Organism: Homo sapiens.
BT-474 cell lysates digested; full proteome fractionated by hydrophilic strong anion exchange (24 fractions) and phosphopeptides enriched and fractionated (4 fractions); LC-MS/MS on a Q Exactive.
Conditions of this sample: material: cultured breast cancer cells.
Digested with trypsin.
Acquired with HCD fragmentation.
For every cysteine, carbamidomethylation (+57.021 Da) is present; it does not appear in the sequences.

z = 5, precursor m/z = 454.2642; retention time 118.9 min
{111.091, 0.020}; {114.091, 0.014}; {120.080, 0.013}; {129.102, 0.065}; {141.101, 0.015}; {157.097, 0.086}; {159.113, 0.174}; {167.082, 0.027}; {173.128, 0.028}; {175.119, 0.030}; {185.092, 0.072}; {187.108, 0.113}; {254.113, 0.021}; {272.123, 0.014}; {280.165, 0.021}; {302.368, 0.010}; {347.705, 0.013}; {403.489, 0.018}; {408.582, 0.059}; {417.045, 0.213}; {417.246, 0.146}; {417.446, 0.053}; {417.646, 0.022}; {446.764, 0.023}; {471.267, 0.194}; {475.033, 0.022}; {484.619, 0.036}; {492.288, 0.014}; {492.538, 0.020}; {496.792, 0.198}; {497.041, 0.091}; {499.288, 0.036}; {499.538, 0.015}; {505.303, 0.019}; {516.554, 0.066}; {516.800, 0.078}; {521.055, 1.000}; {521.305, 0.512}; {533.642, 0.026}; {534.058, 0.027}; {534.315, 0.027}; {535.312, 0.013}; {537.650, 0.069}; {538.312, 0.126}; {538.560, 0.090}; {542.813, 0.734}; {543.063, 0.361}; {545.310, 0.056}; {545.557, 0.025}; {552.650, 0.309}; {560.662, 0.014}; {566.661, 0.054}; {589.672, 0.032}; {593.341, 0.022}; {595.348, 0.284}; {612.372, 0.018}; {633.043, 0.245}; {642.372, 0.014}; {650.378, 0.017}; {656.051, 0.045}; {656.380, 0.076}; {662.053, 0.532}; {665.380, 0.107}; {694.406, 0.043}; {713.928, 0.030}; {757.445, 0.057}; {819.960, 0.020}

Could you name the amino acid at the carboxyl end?
R (arginine).

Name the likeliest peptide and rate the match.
{"VSPSLKGFLDRLLVRDPAQR": 0.99}

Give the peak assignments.
ion	m/z
y1	175.119
y4	471.267
y9^2	534.315
y10^3	408.582
y12^3	484.619
y13^3	533.642
y14^3	552.650
y15^3	595.348
y16^3	633.043
y17^3	662.053
y18^3	694.406
y18^5	417.045
b2	187.108
b6	612.372
b13^2	713.928
y14-17^2	819.960
a2	159.113
internal-SPS-18	254.113
internal-SPS	272.123
immonium F	120.080
y18^5+i	417.246
y18^5+2i	417.446
y18^5+3i	417.646